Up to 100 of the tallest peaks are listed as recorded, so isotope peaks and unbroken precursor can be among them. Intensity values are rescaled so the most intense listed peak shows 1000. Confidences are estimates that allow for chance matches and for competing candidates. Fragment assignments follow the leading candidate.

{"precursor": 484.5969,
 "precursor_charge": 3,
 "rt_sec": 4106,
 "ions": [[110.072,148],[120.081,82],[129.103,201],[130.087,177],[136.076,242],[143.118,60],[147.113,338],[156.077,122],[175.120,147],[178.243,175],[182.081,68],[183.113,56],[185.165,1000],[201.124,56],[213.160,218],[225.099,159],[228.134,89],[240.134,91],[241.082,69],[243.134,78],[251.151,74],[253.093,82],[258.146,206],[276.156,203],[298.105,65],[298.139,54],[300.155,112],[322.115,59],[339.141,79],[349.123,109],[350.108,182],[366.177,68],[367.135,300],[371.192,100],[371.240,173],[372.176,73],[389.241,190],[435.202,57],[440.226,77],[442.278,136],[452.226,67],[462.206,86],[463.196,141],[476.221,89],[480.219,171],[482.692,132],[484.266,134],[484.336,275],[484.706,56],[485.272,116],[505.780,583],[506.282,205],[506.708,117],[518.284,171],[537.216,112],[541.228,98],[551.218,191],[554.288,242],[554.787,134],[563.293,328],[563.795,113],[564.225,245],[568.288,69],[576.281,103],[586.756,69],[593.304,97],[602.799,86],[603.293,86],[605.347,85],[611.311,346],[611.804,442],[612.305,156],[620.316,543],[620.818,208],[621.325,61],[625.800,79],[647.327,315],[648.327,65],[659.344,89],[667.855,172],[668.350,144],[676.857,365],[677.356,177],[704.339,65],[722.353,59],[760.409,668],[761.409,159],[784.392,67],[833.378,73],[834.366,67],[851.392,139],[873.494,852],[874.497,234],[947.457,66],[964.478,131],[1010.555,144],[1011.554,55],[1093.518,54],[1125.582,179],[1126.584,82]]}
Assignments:
a2: 185.165
y7: 873.494
y6: 760.409
y8^2: 505.780
y10^2: 620.316
y10-NH3^2: 611.804
y11^2: 676.857
y10-H2O^2: 611.311
y1: 147.113
y9^2: 563.293
y5: 647.327
int. NDH: 367.135
y9-H2O^2: 554.288
y7 M+1: 874.497
b2: 213.160
y10^2 M+1: 620.818
y2-H2O: 258.146
y8^2 M+1: 506.282
y2: 276.156
y1-H2O: 129.103
y3: 389.241
y9: 1125.582
y1-NH3: 130.087
y11^2 M+1: 677.356
y11-H2O^2: 667.855
y4: 518.284
int. LNDH: 480.219
y6 M+1: 761.409
int. DH-CO: 225.099
y10-NH3^2 M+1: 612.305
Imm-H: 110.072
y8: 1010.555
y9-H2O^2 M+1: 554.787
y9^2 M+1: 563.795
int. LN: 228.134
int. DH: 253.093
y9 M+1: 1126.584
int. LE: 243.134
int. HL: 251.151
int. LEE: 372.176
int. DHL: 366.177
y5 M+1: 648.327
y10^2 M+2: 621.325
y8 M+1: 1011.554
Candidate peptides:
- VLNDHLLEELEK 0.99
Chemical formula: C64H106N16O22
Precursor mass error: +1.5 ppm
Cleavages seen: 11 of 11
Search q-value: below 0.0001
Order taken from the database: none

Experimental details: The sample was sourced from Moorella thermoacetica ATCC 39073. Sample conditions: strain: ATCC 39073. Protein digestion was performed with trypsin. The mass spectrometer used was Orbitrap Fusion Lumos, with HCD as the fragmentation method.